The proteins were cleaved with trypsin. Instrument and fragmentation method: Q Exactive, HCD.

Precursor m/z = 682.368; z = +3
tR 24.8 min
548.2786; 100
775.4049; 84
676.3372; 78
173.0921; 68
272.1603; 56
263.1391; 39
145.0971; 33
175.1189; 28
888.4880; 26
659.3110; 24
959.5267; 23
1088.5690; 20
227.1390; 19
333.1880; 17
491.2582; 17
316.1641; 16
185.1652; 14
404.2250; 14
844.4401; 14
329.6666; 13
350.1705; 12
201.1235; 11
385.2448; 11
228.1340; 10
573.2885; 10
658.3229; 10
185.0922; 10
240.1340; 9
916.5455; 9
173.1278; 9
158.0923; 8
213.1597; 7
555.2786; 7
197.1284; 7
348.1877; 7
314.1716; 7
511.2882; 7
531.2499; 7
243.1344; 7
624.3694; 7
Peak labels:
175.1189	y1 +R
333.1880	y3 +GT
404.2250	y4 +A
491.2582	y5 +S
548.2786	y6 +G
676.3372	y7 +Q
775.4049	y8 +V
888.4880	y9 +I
959.5267	y10 +A
1088.5690	y11 +E
173.0921	b2 +TA
272.1603	b3 +V
385.2448	b4 +I
844.4401	b9
158.0923	y1-NH3
316.1641	y3-NH3
531.2499	y6-NH3
658.3229	y7-H2O
659.3110	y7-NH3
329.6666	y7-H2O²⁺
511.2882	b6-H2O
624.3694	b7-H2O
145.0971	a2
173.1278	internal SL-CO
185.1652	internal VI-CO
201.1235	internal SL
213.1597	internal VI
228.1340	internal VQ
243.1344	internal IE
314.1716	internal IEA
Proposed sequence: TAVIGSLSDIEAIVQGSAGTR 0.99
PTMs: none | Molecular formula: C86H149N25O32 | Theoretical neutral mass: 2044.0800 Da | Cleavages seen: 14 of 20 | Measured neutral mass: 2044.082 Da